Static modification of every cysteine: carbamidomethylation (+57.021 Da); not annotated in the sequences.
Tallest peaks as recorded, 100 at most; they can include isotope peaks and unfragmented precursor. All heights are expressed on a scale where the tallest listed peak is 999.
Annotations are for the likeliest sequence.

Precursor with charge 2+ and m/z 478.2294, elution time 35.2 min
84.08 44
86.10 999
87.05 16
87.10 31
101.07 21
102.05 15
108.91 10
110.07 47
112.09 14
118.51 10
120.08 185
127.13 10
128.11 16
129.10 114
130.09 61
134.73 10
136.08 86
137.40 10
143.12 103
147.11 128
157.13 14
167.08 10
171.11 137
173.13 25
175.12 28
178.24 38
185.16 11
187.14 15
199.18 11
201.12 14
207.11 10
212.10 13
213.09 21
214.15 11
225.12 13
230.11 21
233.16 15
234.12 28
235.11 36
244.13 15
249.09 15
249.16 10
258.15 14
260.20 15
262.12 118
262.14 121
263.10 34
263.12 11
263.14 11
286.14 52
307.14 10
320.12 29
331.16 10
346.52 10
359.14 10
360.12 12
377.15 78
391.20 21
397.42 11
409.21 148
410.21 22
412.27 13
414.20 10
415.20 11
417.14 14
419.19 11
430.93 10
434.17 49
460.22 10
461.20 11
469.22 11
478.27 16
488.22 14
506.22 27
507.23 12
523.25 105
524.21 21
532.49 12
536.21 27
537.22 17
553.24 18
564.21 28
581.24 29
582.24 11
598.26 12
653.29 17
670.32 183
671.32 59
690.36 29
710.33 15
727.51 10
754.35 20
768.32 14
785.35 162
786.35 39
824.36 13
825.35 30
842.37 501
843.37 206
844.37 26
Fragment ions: [(147.11, "y1"), (262.14, "y2"), (409.21, "y3"), (523.25, "y4"), (670.32, "y5"), (785.35, "y6"), (842.37, "y7"), (171.11, "b2"), (286.14, "b3"), (129.10, "y1-H2O"), (130.09, "y1-NH3"), (244.13, "y2-H2O"), (391.20, "y3-H2O"), (506.22, "y4-NH3"), (653.29, "y5-NH3"), (768.32, "y6-NH3"), (824.36, "y7-H2O"), (415.20, "b4-H2O"), (143.12, "a2"), (258.15, "a3"), (234.12, "int FN-CO"), (235.11, "int DF-CO"), (262.12, "int FN"), (263.10, "int DF"), (320.12, "int GDF"), (377.15, "int DFN"), (434.17, "int GDFN"), (524.21, "int DFNF"), (84.08, "imm K-NH3"), (86.10, "imm L/I"), (87.05, "imm N"), (120.08, "imm F"), (87.10, "imm L/I iso1"), (263.12, "int FN iso1"), (263.14, "y2 iso1"), (410.21, "y3 iso1"), (507.23, "y4-NH3 iso1"), (671.32, "y5 iso1"), (786.35, "y6 iso1"), (843.37, "y7 iso1"), (844.37, "y7 iso2")]
Shortlist:
1. LGDFNFDK | firm
Modifications: none; Chemical formula: C44H62N10O14; Monoisotopic mass: 954.4447 Da; Mass error: -0.5 ppm; Share of listed intensity explained: 80%; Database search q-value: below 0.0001; Neutral mass: 954.444 Da; Order not fixed by the main ion series: none

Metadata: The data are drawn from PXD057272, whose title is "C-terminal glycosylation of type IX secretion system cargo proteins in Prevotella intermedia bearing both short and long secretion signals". Source species: Prevotella intermedia ATCC 25611 = DSM 20706. Sample conditions: strain: ATCC 25611; medium: brain-heart infusion and tryptic soy broth with hemin, vitamin K and cysteine; time: 24 h growth. Cleaved with trypsin. MS/MS acquired on Orbitrap Fusion Lumos.